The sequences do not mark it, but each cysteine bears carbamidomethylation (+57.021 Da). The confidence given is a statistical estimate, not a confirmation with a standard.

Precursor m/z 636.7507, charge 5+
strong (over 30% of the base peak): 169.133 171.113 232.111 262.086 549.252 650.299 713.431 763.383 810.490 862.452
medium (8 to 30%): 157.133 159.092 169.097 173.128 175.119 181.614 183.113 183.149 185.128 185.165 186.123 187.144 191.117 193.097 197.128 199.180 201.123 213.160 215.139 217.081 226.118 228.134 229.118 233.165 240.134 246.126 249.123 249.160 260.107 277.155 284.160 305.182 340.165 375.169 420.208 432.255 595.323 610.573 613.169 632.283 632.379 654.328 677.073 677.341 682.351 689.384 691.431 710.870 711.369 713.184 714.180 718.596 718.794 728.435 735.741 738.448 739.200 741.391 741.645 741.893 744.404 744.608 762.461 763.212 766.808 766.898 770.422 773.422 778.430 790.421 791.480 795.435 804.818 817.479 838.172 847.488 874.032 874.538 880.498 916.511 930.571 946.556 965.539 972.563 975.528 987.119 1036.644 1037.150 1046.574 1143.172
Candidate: TCLYLTQKELNKSALEKLAIVLTEDSAK
Reliability: 90%
Formula: C140H239N35O46S
Mass error: +0.4 ppm
Matched intensity: 22%
Backbone bonds with an ion: 11 of 27
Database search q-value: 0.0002
Source protein: Gem-associated protein 5 (rig, Q86BY9)
Species: Drosophila melanogaster
Neutral mass: 3178.717 Da
Residues whose order the peaks leave open: T1-C2, Y4-L10, N11-L18, S26-K28
Fragment matches:
201.123  y2-NH3+
262.086  b2+
305.182  y3+
375.169  b3+
420.208  y4+
549.252  y5+
632.283  y6-H2O+
650.299  y6+
735.741  b19+++
763.383  y7+
862.452  y8+
965.539  y18++
975.528  y9+
1046.574  y10+

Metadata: Species of origin: Drosophila melanogaster. Ovaries lysed in SDS, acetone precipitated, urea denatured, reduced, alkylated, trypsin digested; biotinylated peptides enriched on streptavidin beads and eluted with acetonitrile/TFA; label-free LC-MS/MS on Orbitrap Eclipse. Sample conditions: material: ovary; genotype: transgenic Zucchini-TurboID; treatment: bait: Zucchini-TurboID; extract: streptavidin-enriched biotinylated peptides. Protein digestion was performed with trypsin. Recorded with HCD fragmentation (instrument: Orbitrap Eclipse).